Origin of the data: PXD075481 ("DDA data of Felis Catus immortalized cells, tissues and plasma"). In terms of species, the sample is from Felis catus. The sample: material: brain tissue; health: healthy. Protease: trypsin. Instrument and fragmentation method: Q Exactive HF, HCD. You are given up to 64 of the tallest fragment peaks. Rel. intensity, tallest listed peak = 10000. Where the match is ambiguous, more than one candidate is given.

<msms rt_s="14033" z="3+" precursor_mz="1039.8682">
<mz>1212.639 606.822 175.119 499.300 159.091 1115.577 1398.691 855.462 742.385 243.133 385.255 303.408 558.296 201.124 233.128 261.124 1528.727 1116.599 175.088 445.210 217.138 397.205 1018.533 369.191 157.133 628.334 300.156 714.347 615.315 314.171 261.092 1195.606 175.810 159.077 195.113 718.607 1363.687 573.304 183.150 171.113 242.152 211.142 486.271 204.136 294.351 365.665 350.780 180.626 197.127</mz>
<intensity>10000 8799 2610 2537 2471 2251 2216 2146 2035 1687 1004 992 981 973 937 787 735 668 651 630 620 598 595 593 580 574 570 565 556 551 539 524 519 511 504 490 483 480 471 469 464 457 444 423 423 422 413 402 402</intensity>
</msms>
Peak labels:
imm(W) 159.091
int LG 171.113
y1 175.119
int PL-CO 183.150
int PP 195.113
int SL 201.124
int PL 211.142
int PY-CO 233.128
int IE 243.133
int PY 261.124
int AIE 314.171
y3 385.255
y4 499.300
y9(2+) 558.296
y10(2+) 606.822
y5 628.334
int PPYLNE 714.347
y6 742.385
y7 855.462
y8 1018.533
y9 1115.577
y10-NH3 1195.606
y10 1212.639
y12 1398.691
Candidates:
1. VDIWSLGIM[+15.9949]AIEM[+15.9949]VEGEPPYLNENPLR (0.90)
PTMs: oxidation on M9 and oxidation on M13
Formula: C139H217N33O44S2
Intensity explained: 77%
Backbone bonds with an ion: 10 of 26
Observed mass: 3116.583 Da